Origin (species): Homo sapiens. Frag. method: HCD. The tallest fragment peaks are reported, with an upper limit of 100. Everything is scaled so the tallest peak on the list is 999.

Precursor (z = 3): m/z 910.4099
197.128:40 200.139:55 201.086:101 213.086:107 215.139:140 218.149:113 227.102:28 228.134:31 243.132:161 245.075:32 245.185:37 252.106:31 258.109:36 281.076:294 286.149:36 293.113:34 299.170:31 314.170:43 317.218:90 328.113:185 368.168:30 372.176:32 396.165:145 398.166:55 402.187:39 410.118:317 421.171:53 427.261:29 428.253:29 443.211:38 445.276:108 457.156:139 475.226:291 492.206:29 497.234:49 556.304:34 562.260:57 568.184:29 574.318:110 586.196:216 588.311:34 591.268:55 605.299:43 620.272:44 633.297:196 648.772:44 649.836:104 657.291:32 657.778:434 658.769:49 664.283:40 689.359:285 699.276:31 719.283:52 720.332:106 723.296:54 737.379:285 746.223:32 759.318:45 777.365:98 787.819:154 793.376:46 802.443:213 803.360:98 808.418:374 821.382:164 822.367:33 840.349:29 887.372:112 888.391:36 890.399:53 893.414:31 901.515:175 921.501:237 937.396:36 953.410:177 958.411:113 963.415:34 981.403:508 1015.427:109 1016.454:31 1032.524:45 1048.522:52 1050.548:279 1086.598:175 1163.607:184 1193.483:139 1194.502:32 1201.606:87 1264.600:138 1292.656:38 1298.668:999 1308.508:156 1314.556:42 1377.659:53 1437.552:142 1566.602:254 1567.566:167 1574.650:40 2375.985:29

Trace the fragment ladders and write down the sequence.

The neutral mass is 2728.208 Da for the 3+ precursor at m/z 910.4099.

Beginning at water plus a proton (19.018), read the y ions from the C-terminus:
y2 218.149: +199.131 = a gap that could be A + K
y3 317.218: +99.069 = V
y4 445.276: +128.058 = Q
y5 574.318: +129.042 = E
y6 737.379: +163.061 = Y
y7 808.418: +71.039 = A
y8 921.501: +113.083 = L/I
y9 1050.548: +129.047 = E
y11 1292.656: +242.108 = a gap that could be E + L/I, or N + Q
How far from the last y ion to MH+? 1436.56 = residues not identified by this step

b ladder (N-terminus first), start = proton (1.007):
b2 286.149: +285.142 = a gap that could be E + R, or V + W
b4 562.260: +276.111 = a gap that could be E + F
b5 633.297: +71.037 = A
b6 720.332: +87.035 = S
b7 821.382: +101.050 = T
b8 981.403: +160.021 = C(+57.02)
b10 1193.483: +212.080 = a gap that could be D + P
b11 1308.508: +115.025 = D
b12 1437.552: +129.044 = E
b13 1566.602: +129.050 = E

The complement of y 1050.548 lies 113.07 from b 1566.602: L/I

That gives {285.142}{276.111}ASTC(+57.02){212.080}DEELELAYEQV{199.131}; these steps do not settle the rest. L = Leu or Ile.

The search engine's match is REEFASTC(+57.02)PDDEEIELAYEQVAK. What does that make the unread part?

- RE: calculated 285.144, observed 285.142
- EF: calculated 276.111, observed 276.111
- PD: calculated 212.080, observed 212.080
- AK: calculated 199.132, observed 199.131
Total: 2728.217 Da calculated, 2728.208 Da from the precursor.

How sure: 99%
Assignments:
y2	218.149
y3	317.218
y4	445.276
y5	574.318
y6	737.379
y7	808.418
y8	921.501
y9	1050.548
y11	1292.656
b2	286.149
b4	562.260
b5	633.297
b6	720.332
b7	821.382
b8	981.403
b10	1193.483
b11	1308.508
b12	1437.552
b12(2+)	719.283
b13	1566.602
b14(2+)	840.349
y2-H2O	200.139
y4-NH3	428.253
y5-H2O	556.304
y9-H2O	1032.524
b3-NH3	398.166
b7-H2O	803.360
b7-H2O(2+)	402.187
a5	605.299
a8	953.410
internal QVA	299.170
internal ELA	314.170
internal PDD	328.113
internal EEI	372.176
internal YEQ	421.171
internal PDDE	457.156
internal AYEQ	492.206
internal PDDEE	586.196